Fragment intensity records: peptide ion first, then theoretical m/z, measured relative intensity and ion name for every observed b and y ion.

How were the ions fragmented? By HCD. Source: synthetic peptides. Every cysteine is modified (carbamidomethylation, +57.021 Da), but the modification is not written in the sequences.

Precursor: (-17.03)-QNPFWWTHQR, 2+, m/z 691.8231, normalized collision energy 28
175.119 : 10 y(1)
226.082 : 2 b(2)
303.178 : 19 y(2)
323.135 : 41 b(3)
364.185 : 1 y(5)^2
440.236 : 25 y(3)
457.225 : 12 y(6)^2
470.203 : 54 b(4)
530.759 : 3 y(7)^2
541.284 : 60 y(4)
579.286 : 49 y(8)^2
656.283 : 27 b(5)
727.363 : 100 y(5)
842.362 : 3 b(6)
913.443 : 47 y(6)
943.410 : 1 b(7)
1060.511 : 9 y(7)
1080.469 : 2 b(8)
1157.564 : 1 y(8)
1208.527 : 2 b(9)

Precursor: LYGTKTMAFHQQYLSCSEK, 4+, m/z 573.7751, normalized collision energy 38
147.113 : 57 y(1)
276.155 : 20 y(2)
277.155 : 23 b(2)
363.187 : 50 y(3)
523.218 : 43 y(4)
575.789 : 7 b(10)^2
610.250 : 100 y(5)
639.819 : 17 b(11)^2
640.290 : 30 y(10)^2
703.848 : 7 b(12)^2
713.825 : 7 y(11)^2
723.334 : 50 y(6)
749.343 : 13 y(12)^2
814.863 : 7 y(13)^2
865.387 : 17 y(14)^2
886.398 : 43 y(7)
1014.456 : 20 y(8)
1142.515 : 20 y(9)
1279.574 : 10 y(10)

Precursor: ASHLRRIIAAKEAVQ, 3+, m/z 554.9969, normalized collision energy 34
147.076 : 100 y(1)
246.145 : 17 y(2)
296.135 : 2 b(3)
361.214 : 5 b(6)^2
417.756 : 1 b(7)^2
474.299 : 2 b(8)^2
509.817 : 4 b(9)^2
545.336 : 18 b(10)^2
565.320 : 1 b(5)
609.383 : 36 b(11)^2
673.904 : 60 b(12)^2
709.423 : 77 b(13)^2
716.394 : 2 y(7)
758.957 : 53 b(14)^2
1089.664 : 1 b(10)

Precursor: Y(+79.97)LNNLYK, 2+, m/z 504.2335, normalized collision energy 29
147.113 : 33 y(1)
310.176 : 42 y(2)
357.121 : 11 b(2)
382.719 : 1 y(6)^2
423.260 : 14 y(3)
471.164 : 3 b(3)
537.303 : 19 y(4)
585.207 : 8 b(4)
651.346 : 100 y(5)
698.291 : 12 b(5)
764.430 : 20 y(6)
861.354 : 1 b(6)

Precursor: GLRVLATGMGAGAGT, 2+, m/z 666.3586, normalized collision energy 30
120.066 : 33 y(1)
171.113 : 5 b(2)
177.087 : 64 y(2)
248.124 : 8 y(3)
305.146 : 27 y(4)
327.214 : 23 b(3)
356.229 : 2 b(7)^2
376.183 : 12 y(5)
384.740 : 6 b(8)^2
426.282 : 15 b(4)
433.204 : 21 y(6)
450.260 : 17 b(9)^2
478.771 : 100 b(10)^2
514.289 : 47 b(11)^2
539.366 : 65 b(5)
542.800 : 68 b(12)^2
564.245 : 5 y(7)
578.319 : 14 b(13)^2
610.404 : 68 b(6)
621.266 : 8 y(8)
711.451 : 44 b(7)
722.314 : 8 y(9)
768.473 : 45 b(8)
793.351 : 6 y(10)
899.513 : 83 b(9)
956.535 : 61 b(10)
1027.572 : 91 b(11)
1084.593 : 88 b(12)
1155.630 : 56 b(13)
1212.652 : 8 b(14)

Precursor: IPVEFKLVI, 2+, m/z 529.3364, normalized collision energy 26
132.102 : 5 y(1)
211.144 : 7 b(2)
231.170 : 5 y(2)
463.789 : 12 b(8)^2
472.794 : 100 y(8)^2
619.418 : 5 y(5)
714.419 : 4 b(6)
748.460 : 12 y(6)
827.503 : 6 b(7)
847.529 : 17 y(7)
944.582 : 11 y(8)

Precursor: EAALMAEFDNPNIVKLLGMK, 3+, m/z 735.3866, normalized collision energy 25
147.113 : 2 y(1)
201.087 : 10 b(2)
272.124 : 22 b(3)
335.175 : 4 y(3)
385.208 : 14 b(4)
448.259 : 2 y(4)
516.249 : 7 b(5)
556.847 : 4 y(10)^2
561.343 : 2 y(5)
587.286 : 3 b(6)
613.868 : 8 y(11)^2
671.382 : 10 y(12)^2
689.438 : 2 y(6)
744.916 : 29 y(13)^2
788.506 : 2 y(7)
809.437 : 46 y(14)^2
844.956 : 100 y(15)^2
910.476 : 81 y(16)^2
967.018 : 22 y(17)^2
1002.536 : 14 y(18)^2
1112.686 : 5 y(10)
1226.729 : 2 y(11)
1341.756 : 2 y(12)

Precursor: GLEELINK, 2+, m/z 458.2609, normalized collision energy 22
147.113 : 4 y(1)
171.113 : 51 b(2)
261.156 : 22 y(2)
300.155 : 8 b(3)
373.208 : 9 y(6)^2
374.240 : 15 y(3)
429.198 : 5 b(4)
429.750 : 6 y(7)^2
487.324 : 14 y(4)
542.282 : 7 b(5)
616.366 : 34 y(5)
655.366 : 4 b(6)
745.409 : 100 y(6)

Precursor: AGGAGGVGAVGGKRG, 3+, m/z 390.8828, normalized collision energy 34
129.066 : 39 b(2)
186.087 : 35 b(3)
232.140 : 3 y(2)
237.643 : 4 y(5)^2
257.124 : 2 b(4)
287.177 : 10 y(6)^2
314.146 : 1 b(5)
322.696 : 5 y(7)^2
351.206 : 28 y(8)^2
360.235 : 2 y(3)
400.741 : 6 y(9)^2
417.257 : 10 y(4)
429.251 : 8 y(10)^2
457.762 : 22 y(11)^2
474.278 : 74 y(5)
493.281 : 4 y(12)^2
521.791 : 3 y(13)^2
550.302 : 3 y(14)^2
573.347 : 39 y(6)
644.384 : 20 y(7)
701.405 : 100 y(8)
800.474 : 9 y(9)
857.495 : 6 y(10)
914.517 : 10 y(11)

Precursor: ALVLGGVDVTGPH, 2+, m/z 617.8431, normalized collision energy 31
156.077 : 5 y(1)
185.128 : 77 b(2)
253.130 : 13 y(2)
284.197 : 70 b(3)
310.151 : 20 y(3)
397.281 : 5 b(4)
411.199 : 21 y(4)
476.248 : 6 y(10)^2
510.267 : 10 y(5)
525.783 : 5 y(11)^2
625.294 : 16 y(6)
724.362 : 5 y(7)
781.384 : 23 y(8)
838.405 : 100 y(9)
951.489 : 75 y(10)
1050.558 : 18 y(11)

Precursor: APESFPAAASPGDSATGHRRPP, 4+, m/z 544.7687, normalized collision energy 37
116.071 : 15 y(1)
169.097 : 10 b(2)
213.123 : 6 y(2)
369.224 : 2 y(3)
385.172 : 3 b(4)
416.546 : 23 y(12)^3
489.765 : 39 y(9)^2
532.240 : 11 b(5)
547.279 : 12 y(10)^2
575.789 : 60 y(11)^2
624.316 : 100 y(12)^2
667.832 : 19 y(13)^2
700.330 : 19 b(7)
703.350 : 10 y(14)^2
738.869 : 8 y(15)^2
771.367 : 11 b(8)
774.387 : 4 y(16)^2
842.404 : 4 b(9)